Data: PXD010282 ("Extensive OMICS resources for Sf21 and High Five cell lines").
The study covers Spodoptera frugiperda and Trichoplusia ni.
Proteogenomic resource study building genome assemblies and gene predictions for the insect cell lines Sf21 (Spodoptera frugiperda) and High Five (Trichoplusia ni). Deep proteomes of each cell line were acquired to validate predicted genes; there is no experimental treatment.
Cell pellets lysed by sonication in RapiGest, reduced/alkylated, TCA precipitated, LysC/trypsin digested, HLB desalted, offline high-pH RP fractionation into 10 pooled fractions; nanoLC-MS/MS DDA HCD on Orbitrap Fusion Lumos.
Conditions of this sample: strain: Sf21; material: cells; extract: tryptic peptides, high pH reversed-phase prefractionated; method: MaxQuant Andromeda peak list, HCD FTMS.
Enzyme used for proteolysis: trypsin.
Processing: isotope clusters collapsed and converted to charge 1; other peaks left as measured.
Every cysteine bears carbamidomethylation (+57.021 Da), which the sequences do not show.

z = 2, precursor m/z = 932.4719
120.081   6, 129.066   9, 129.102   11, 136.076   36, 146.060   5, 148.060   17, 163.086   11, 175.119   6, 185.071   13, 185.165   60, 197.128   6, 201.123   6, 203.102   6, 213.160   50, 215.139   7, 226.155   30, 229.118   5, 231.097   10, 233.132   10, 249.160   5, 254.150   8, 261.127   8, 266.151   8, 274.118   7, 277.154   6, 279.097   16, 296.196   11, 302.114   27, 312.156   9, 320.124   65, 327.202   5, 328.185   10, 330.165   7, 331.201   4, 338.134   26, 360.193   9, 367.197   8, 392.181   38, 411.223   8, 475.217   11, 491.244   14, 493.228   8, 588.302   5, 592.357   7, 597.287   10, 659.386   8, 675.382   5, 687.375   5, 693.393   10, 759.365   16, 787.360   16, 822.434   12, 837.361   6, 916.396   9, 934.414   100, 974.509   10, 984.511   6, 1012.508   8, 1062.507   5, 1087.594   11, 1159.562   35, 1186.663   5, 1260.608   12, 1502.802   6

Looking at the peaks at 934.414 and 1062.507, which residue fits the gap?
With a residue mass of 128.095, lysine (K) matches the gap of 128.093.

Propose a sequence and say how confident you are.
VLYDLTPKPPATTEW(kyn)E
Confidence: 90%
Other possibilities: none

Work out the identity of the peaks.
148.060 y1 +E
338.134 y2 +W(kyn)
837.361 y7
934.414 y8 +P
1062.507 y9 +K
1159.562 y10 +P
1260.608 y11 +T
213.160 b2 +VL
320.124 y2-H2O
916.396 y8-H2O
687.375 b6-H2O
185.165 a2
197.128 internal LT-H2O
201.123 internal DL-CO
203.102 internal TT
215.139 internal LT
226.155 internal PK
229.118 internal DL
231.097 internal TE
249.160 internal LY-CO
266.151 internal PPA
277.154 internal LY
279.097 internal YD
312.156 internal DLT-H2O
327.202 internal TPK
330.165 internal DLT
367.197 internal PPAT
392.181 internal LYD
493.228 internal YDLT
597.287 internal PPATTE
136.076 immonium Y

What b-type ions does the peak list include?
b2.

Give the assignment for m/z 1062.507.
The peak at m/z 1062.507 is y9: the last 9 residues (KPPATTEWE), charge 1+.

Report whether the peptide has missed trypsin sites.
Zero missed sites.

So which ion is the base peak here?
Identity of m/z 934.414: y8 - the last 8 residues (PPATTEWE), charge 1+.